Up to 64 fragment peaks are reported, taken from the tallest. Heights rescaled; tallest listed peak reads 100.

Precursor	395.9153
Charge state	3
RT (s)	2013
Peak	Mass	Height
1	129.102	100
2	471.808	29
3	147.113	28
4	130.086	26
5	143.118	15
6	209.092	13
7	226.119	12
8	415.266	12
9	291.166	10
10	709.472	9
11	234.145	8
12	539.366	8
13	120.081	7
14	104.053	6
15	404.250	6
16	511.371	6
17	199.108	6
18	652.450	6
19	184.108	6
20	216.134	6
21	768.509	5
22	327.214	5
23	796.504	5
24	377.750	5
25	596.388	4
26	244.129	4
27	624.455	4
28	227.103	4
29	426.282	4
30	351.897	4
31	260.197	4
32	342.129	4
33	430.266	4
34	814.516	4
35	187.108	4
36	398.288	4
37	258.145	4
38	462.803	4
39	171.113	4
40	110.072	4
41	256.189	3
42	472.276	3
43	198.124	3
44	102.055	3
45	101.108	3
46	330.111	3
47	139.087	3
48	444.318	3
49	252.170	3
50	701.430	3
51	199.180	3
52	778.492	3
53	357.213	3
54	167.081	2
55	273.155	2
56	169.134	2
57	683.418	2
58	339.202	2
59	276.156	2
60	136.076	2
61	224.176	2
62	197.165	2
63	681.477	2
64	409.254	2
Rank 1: DKLGRVILGSK
Match probability: 0.99
Alternatives: n/a
Modifications: none; Elemental formula: C52H96N16O15; Error: -0.0 ppm; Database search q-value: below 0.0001; Measured neutral mass: 1184.724 Da; Residues whose order the peaks leave open: D1-K2, G4-I7
What each peak is: imm. K at 101.108, y1-H2O at 129.102, y1-NH3 at 130.086, y1 at 147.113, b4-NH3^2+ at 199.108, a2 at 216.134, b2-H2O at 226.119, b2-NH3 at 227.103, y2 at 234.145, b2 at 244.129, int. LGS at 258.145, y3-H2O at 273.155, y3 at 291.166, int. LGR at 327.214, b3-H2O at 339.202, b3 at 357.213, y7-H2O^2+ at 377.750, y4 at 404.250, y8^2+ at 415.266, int. LGRV at 426.282, y9-H2O^2+ at 462.803, y9^2+ at 471.808

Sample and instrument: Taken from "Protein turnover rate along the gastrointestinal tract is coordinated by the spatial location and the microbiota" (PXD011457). organism=Mus musculus. Experimental condition: fraction: SAX fraction pH 11. Protein cleavage by trypsin. Fragmentation type: HCD.